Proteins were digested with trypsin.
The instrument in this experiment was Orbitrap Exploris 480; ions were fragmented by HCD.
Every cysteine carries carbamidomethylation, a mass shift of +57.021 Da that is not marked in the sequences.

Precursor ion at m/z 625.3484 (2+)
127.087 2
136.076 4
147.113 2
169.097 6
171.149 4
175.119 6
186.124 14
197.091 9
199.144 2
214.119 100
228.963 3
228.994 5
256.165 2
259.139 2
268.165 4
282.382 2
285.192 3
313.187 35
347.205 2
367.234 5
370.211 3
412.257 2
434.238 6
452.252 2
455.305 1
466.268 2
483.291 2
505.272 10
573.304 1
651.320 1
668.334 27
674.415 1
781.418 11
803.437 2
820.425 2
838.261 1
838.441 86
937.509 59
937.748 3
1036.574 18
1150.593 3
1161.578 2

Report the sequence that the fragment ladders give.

Precursor neutral mass is 1248.682 Da (m/z 625.3484, charge state 2+).

y series, reading in from the C-terminus, initial value water plus a proton (19.018):
y1 175.119: +156.101 = R
y3 347.205: +172.086 = a gap (could be A + T, in either order)
y4 434.238: +87.033 = S
y5 505.272: +71.034 = A
y6 668.334: +163.062 = Y
y7 781.418: +113.084 = L/I
y8 838.441: +57.023 = G
y9 937.509: +99.068 = V
y10 1036.574: +99.065 = V
From the final y ion to the full peptide (MH+): 213.12 = a gap (could be G + R, or N + V, in either order)

b series, N-terminal end first, starting from the mass of a proton (1.007):
b2 214.119: +213.112 = a gap (could be G + R, or N + V, in either order)
b3 313.187: +99.068 = V
b4 412.257: +99.070 = V

Result: (213.112 Da)VVGLYAS(172.086 Da)R, incomplete where a mass is shown. Read L as L or I.

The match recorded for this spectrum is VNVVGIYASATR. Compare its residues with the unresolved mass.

213.112: VN, 213.111 by calculation
172.086: AT, 172.085 by calculation
Peptide mass: 1248.683 Da (calculated).

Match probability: 0.99
Peak identities: 175.119 y(1); 347.205 y(3); 434.238 y(4); 505.272 y(5); 668.334 y(6); 781.418 y(7); 838.441 y(8); 937.509 y(9); 1036.574 y(10); 214.119 b(2); 313.187 b(3); 412.257 b(4); 259.139 y(2)-NH3; 651.320 y(6)-NH3; 820.425 y(8)-H2O; 197.091 b(2)-NH3; 452.252 b(5)-NH3; 186.124 a(2); 285.192 a(3); 171.149 int. VV-CO; 199.144 int. VV; 256.165 int. VVG; 370.211 int. NVVG; 136.076 Imm-Y